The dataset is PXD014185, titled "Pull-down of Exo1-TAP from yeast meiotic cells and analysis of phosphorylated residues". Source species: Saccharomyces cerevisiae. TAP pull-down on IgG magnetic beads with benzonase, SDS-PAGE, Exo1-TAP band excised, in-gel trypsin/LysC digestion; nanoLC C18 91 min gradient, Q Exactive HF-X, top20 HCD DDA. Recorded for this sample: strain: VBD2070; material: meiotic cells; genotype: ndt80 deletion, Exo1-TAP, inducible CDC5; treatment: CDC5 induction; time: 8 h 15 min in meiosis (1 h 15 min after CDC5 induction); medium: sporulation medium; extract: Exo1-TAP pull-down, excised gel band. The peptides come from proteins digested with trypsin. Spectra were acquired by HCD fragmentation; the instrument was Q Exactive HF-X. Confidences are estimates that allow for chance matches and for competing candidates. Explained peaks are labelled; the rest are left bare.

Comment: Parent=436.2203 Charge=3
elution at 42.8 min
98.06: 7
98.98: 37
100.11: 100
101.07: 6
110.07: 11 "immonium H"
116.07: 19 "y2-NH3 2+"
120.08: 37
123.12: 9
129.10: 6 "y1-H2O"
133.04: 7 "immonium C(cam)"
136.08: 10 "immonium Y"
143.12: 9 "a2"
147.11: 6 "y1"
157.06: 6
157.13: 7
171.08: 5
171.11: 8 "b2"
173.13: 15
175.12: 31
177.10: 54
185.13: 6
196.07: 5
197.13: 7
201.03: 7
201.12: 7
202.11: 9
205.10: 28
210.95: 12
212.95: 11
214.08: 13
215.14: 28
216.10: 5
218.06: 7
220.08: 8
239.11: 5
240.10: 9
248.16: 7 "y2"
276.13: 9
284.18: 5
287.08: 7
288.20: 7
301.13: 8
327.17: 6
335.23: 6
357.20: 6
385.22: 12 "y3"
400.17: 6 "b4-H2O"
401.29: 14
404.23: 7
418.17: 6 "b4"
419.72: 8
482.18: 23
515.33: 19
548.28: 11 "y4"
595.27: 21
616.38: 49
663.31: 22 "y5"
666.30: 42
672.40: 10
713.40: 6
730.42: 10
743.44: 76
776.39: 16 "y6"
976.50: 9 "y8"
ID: LGC(cam)SILDYHTK 0.99
PTMs: carbamidomethylation on C3; Calculated monoisotopic mass: 1305.6387 Da; Bond coverage: 9 of 10; Source protein: MutS protein homolog 5 (MSH5, Q12175); Protein's organism: Saccharomyces cerevisiae; Observed mass: 1305.639 Da; Order taken from the database: L1-G2